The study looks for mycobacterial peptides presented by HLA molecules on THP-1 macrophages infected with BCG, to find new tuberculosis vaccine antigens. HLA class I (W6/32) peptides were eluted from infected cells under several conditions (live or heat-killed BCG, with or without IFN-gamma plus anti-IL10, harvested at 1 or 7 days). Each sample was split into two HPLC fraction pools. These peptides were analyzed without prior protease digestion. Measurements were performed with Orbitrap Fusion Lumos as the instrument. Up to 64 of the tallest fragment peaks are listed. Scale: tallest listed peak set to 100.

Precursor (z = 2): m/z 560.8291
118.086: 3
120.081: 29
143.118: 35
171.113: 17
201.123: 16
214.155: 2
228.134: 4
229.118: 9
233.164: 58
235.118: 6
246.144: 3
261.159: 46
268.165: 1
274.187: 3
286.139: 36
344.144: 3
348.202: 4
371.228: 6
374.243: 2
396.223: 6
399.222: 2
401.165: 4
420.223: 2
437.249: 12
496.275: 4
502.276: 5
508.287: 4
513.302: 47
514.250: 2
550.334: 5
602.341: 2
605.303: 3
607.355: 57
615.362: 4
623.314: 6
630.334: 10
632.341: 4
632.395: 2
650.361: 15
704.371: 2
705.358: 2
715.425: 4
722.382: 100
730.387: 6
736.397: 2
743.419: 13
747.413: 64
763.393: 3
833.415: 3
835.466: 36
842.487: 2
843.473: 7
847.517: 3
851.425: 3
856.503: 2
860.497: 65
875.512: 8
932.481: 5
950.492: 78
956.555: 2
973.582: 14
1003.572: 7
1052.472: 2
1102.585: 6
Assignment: FLLPHPGLQV
Certainty: 0.99
Alternatives: none
Molecular formula: C55H85N13O12 | Theoretical neutral mass: 1119.6441 Da | Precursor mass error: -0.4 ppm | Explained intensity: 53% | Cleavages seen: 7 of 9 | Observed mass: 1119.644 Da | Order not fixed by the main ion series: P6-L8
What each peak is: 118.086 y1 +V, 246.144 y2 +Q, 513.302 y5 +PGL, 650.361 y6 +H, 747.413 y7 +P, 860.497 y8 +L, 973.582 y9 +L, 261.159 b2 +FL, 374.243 b3 +L, 875.512 b8, 1003.572 b9 +Q, 228.134 y2-H2O, 229.118 y2-NH3, 399.222 y4-NH3, 496.275 y5-NH3, 730.387 y7-NH3, 843.473 y8-NH3, 956.555 y9-NH3, 233.164 a2, 847.517 a8, 143.118 internal GL-CO, 171.113 internal GL, 235.118 internal PH, 268.165 internal PGL, 348.202 internal LPH, 396.223 internal PGLQ, 502.276 internal PHPGL, 630.334 internal PHPGLQ, 120.081 imm(F)